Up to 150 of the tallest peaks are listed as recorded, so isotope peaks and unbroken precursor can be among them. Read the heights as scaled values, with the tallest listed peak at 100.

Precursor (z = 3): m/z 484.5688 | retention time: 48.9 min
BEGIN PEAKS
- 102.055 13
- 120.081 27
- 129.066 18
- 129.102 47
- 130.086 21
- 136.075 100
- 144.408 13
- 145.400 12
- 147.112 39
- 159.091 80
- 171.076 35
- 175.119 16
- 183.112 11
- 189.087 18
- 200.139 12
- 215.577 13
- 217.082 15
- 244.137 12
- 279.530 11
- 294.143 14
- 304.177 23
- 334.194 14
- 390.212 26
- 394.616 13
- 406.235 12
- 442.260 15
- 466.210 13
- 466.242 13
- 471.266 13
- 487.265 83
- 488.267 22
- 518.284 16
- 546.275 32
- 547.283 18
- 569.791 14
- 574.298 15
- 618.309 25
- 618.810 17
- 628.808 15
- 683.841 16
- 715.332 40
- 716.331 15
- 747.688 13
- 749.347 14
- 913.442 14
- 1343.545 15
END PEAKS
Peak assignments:
y1-H2O	129.102
y1-NH3	130.086
Imm-Y	136.075
y1	147.112
Imm-W	159.091
a2	189.087
b2	217.082
y4++	244.137
y3	390.212
y4	487.265
y4 M+1	488.267
y5	574.298
y10++	618.309
y10++ M+1	618.810
b6	715.332
b6 M+1	716.331
Peptide matches:
1. TDLRDNYSPGWK [firm]
Calculated mass: 1450.6841 Da
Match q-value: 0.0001
Organism: Sparus aurata
Observed mass: 1450.685 Da
Residues the ladder does not order: T1-D2, L3-N6, G10-W11

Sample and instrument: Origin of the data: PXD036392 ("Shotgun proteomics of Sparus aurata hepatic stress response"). Species of origin: Sparus aurata. The sample: material: liver; trial: overcrowding; time: 54 days. Digestion of the proteins employed trypsin. Instrument used: Q Exactive.